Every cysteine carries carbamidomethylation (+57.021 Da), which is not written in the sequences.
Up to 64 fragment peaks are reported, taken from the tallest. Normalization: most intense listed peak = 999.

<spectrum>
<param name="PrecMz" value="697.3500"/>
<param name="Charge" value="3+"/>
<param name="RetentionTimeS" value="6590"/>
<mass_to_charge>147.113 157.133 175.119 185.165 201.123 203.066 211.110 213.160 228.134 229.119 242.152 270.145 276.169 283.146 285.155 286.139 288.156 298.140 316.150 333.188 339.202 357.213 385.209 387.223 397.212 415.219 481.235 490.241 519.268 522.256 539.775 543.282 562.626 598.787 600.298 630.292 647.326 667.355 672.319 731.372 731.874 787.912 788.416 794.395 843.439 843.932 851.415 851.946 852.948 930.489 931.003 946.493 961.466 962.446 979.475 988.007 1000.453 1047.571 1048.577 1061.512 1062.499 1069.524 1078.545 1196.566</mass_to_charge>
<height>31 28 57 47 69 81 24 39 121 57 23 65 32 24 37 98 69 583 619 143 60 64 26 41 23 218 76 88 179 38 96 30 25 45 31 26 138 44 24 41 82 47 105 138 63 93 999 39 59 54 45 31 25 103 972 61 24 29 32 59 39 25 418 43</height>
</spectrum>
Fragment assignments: 316.15 = b_3 | 298.14 = b_3-H2O | 415.22 = y_8-H2O^2+ | 788.42 = y_15^2+ isotope | 286.14 = GDL internal | 731.87 = y_14^2+ isotope | 203.07 = DS internal | 201.12 = a_2 | 288.16 = a_3 | 843.44 = y_16-NH3^2+ | 229.12 = b_2 | 787.91 = y_15^2+ | 731.37 = y_14^2+ | 851.95 = y_16^2+ | 1048.58 = y_10 isotope | 147.11 = y_1 | 1047.57 = y_10 | 211.11 = b_2-H2O | 242.15 = QL internal
Candidate peptides:
- LDSAQLEGDLSLADKDVTAK via the M+1 peak - moderate
- LDSAQ[+0.9840]LEGDLSLADKDVTAK - very low
Organism: Homo sapiens; Observed mass: 2089.028 Da (M+1 peak)

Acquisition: Taxon: Homo sapiens. Method used for fragmentation: HCD.